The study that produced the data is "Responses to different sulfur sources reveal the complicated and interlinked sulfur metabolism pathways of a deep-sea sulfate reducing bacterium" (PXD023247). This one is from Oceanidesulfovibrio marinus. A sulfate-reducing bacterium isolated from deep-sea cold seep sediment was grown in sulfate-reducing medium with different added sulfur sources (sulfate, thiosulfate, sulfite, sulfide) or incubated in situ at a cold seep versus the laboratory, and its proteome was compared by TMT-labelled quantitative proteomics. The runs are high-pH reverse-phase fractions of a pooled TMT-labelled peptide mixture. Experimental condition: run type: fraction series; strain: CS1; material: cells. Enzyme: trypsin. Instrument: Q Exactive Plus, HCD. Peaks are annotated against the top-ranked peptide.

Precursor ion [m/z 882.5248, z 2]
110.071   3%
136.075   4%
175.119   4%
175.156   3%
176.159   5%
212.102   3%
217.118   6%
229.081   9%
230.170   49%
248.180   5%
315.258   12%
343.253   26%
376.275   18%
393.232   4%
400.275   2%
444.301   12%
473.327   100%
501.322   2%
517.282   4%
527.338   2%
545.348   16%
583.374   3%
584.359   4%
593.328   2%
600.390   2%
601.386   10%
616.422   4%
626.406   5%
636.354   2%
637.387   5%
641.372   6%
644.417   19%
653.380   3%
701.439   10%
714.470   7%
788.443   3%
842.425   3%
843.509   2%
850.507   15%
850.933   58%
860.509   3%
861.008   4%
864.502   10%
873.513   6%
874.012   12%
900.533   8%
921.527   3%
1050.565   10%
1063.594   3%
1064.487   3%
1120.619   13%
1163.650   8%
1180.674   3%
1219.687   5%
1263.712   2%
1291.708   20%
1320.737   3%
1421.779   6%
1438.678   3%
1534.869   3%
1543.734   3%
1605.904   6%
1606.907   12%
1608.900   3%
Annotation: immonium Y at 136.08, tag ion at 230.17, a1 at 315.26, b1 at 343.25, y1 at 376.28, b2 at 444.30, y2 at 473.33, b3-H2O at 527.34, b3 at 545.35, y3-H2O at 583.37, y3-NH3 at 584.36, y3 at 601.39, a4 at 616.42, b4-H2O at 626.41, b4 at 644.42, b5 at 701.44, y4 at 714.47, y5 at 843.51, b6 at 864.50, prec-H2O(2+) at 873.51, prec-H2O(2+)+i at 874.01, y6 at 900.53, b7 at 921.53, b8 at 1050.57, y7 at 1063.59, y8 at 1120.62, b9 at 1163.65, y9 at 1219.69, a10 at 1263.71, b10 at 1291.71, y10 at 1320.74, y11 at 1421.78
Best match: (tmt)-LTTVGYGELQPK(tmt)
Estimated probability: 99%
Formula: C75[13C]8H136N16[15N]2O23
Precursor error: +6.6 ppm
Matched intensity: 68%
Cleavages seen: 11 of 11
Residues the ladder does not order: none